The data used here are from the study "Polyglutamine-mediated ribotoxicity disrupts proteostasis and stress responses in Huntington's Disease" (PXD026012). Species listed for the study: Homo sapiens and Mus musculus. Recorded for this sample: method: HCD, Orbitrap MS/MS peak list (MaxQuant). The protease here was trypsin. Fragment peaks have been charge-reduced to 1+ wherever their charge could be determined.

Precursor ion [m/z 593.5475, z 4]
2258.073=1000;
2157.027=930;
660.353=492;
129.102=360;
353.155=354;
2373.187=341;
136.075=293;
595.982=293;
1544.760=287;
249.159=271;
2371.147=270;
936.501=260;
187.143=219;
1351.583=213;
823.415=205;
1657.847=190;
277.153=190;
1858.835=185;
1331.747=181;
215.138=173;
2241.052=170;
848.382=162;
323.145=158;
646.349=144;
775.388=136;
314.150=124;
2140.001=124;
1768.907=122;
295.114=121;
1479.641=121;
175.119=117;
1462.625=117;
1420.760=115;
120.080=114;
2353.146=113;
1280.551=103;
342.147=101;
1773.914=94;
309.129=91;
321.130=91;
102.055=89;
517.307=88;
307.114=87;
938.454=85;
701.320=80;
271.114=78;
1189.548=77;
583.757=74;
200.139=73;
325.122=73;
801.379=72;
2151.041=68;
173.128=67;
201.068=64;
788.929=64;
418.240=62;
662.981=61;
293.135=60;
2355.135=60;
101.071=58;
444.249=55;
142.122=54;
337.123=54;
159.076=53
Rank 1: no reliable match
Precursor neutral mass: 2370.161 Da